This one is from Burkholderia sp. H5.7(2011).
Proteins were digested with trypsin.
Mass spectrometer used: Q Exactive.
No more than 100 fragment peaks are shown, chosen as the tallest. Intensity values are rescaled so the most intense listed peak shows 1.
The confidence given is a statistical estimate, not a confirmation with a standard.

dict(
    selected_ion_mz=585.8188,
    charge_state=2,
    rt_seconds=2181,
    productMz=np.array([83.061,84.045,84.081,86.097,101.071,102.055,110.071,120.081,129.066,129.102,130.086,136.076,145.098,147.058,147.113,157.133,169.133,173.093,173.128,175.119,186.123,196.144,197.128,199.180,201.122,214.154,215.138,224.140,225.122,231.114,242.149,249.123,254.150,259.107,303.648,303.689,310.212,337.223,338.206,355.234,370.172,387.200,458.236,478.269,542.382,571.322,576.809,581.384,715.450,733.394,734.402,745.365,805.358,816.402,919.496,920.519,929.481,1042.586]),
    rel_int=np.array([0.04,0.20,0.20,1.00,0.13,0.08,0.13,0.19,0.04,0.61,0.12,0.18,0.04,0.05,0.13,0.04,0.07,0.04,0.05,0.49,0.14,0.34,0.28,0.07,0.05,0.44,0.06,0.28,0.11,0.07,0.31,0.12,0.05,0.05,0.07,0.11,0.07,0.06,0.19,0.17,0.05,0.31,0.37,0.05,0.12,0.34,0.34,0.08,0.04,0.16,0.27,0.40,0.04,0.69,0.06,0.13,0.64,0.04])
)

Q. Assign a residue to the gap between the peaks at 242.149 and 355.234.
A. The match is leucine or isoleucine (L/I): gap 113.085, residue mass 113.084.

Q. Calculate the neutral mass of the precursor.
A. Mass (neutral) 1169.623 Da, computed as (m/z − 1.00728) × 2.

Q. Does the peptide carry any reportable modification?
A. Yes: propionamide on C5.

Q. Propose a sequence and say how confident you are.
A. QLIAC(+71.04)LAPDR
Match confidence: 90%
Next best: nothing close

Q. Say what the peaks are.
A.
imm(Q-NH3)	84.045
imm(L/I)	86.097
a1+	101.071
y1+	175.119
a2+	214.154
b2-H2O+	224.140
b2-NH3+	225.122
b2+	242.149
b3-H2O+	337.223
b3-NH3+	338.206
b3+	355.234
y3-NH3+	370.172
y3+	387.200
y4+	458.236
y5+	571.322
p-H2O++	576.809
y6+	745.365
y7+	816.402
y8+	929.481

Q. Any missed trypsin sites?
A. No missed cleavages.

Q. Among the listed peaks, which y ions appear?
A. y1, y3, y4, y5, y6, y7 and y8.